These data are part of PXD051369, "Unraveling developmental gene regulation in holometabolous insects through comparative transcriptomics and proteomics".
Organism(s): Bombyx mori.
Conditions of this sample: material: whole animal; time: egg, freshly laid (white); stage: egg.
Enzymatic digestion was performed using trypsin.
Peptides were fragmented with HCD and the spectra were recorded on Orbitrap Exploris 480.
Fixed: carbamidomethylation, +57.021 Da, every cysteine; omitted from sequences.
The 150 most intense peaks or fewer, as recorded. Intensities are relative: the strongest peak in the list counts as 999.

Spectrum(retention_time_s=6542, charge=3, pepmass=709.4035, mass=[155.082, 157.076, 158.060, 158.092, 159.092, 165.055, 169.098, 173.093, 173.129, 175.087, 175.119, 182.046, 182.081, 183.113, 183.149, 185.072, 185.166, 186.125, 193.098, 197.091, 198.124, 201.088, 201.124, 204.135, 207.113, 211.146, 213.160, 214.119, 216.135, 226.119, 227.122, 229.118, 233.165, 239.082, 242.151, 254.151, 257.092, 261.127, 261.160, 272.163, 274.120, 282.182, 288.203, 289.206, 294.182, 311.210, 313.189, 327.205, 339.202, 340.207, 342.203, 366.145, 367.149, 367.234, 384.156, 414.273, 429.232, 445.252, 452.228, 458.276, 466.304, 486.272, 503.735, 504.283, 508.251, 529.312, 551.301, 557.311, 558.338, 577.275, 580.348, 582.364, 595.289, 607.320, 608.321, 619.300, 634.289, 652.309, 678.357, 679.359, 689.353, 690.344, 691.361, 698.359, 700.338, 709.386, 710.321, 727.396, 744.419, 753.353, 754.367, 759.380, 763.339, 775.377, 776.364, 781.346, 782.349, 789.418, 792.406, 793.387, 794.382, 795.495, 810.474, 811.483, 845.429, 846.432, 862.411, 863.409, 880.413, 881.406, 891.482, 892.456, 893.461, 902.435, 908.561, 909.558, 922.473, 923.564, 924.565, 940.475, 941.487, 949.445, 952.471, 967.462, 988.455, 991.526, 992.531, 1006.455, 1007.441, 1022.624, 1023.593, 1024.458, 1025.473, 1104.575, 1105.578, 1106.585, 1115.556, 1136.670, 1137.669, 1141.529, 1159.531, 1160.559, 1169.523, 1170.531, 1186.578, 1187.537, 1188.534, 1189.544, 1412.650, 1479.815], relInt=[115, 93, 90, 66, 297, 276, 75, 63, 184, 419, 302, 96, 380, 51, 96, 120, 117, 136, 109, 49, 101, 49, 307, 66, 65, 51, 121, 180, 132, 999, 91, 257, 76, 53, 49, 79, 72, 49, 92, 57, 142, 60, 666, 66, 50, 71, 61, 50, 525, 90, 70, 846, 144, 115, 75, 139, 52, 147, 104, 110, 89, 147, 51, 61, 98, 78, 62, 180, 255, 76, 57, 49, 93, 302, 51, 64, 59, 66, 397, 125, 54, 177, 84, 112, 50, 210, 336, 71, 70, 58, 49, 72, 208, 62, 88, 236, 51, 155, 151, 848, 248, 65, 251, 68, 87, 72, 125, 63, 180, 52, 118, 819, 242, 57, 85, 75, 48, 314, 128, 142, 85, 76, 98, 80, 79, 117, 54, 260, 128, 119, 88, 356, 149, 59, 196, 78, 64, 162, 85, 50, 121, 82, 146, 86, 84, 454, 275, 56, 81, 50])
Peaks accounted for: 175.12 = y1; 288.20 = y2; 607.32 = y5; 678.36 = y6; 792.41 = y7; 891.48 = y8; 1104.58 = y10; 229.12 = b2; 342.20 = b3; 429.23 = b4; 810.47 = b8; 923.56 = b9; 1022.62 = b10; 1136.67 = b11; 158.09 = y1-NH3; 775.38 = y7-NH3; 201.12 = a2; 289.21 = y2 iso1; 608.32 = y5 iso1; 679.36 = y6 iso1; 811.48 = b8 iso1; 924.57 = b9 iso1; 1137.67 = b11 iso1
Plausible peptides:
1. IDLSKPGVIVNVVNAGFDLR (confidence 0.99)
Formula: C96H160N26O28
Calculated mass: 2125.1895 Da
Cleavages seen: 13 of 19
Neutral mass: 2125.189 Da